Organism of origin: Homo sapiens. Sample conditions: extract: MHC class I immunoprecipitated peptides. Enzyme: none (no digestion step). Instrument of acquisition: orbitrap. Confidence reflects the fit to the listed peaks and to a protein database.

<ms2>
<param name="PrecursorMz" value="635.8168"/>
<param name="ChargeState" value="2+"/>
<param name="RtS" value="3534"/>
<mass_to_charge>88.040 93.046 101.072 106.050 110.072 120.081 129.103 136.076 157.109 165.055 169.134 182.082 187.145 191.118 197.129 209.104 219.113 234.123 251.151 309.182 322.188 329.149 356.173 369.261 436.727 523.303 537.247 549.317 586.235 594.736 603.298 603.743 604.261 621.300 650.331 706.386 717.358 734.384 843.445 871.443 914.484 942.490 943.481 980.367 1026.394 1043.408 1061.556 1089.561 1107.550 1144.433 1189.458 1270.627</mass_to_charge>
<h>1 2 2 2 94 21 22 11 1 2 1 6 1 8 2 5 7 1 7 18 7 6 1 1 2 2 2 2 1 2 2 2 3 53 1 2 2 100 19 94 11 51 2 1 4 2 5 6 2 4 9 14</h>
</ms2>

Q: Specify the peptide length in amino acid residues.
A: 10 amino acid residues.

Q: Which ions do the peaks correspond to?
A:
- y1 +Y, 182.082
- y2 +F, 329.149
- y4 +HA, 537.247
- y5 +L, 650.331
- b5, 621.300
- b6 +L, 734.384
- b7 +H, 871.443
- b8 +A, 942.490
- b6-NH3, 717.358
- a6, 706.386
- a7, 843.445
- a8, 914.484
- precursor, 1270.627
- int AF-CO, 191.118
- int HA, 209.104
- int AF, 219.113
- int LH, 251.151
- int LHA, 322.188
- int HAF, 356.173
- imm D, 88.040
- imm H, 110.072
- imm F, 120.081
- imm Y, 136.076

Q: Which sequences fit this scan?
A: RVYSDLHAFY
Probability: 99%

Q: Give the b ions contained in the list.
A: b5, b6, b7 and b8.

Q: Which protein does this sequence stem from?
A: Glycoprotein endo-alpha-1,2-mannosidase-like protein (MANEAL, Q5VSG8), residues 100 to 109.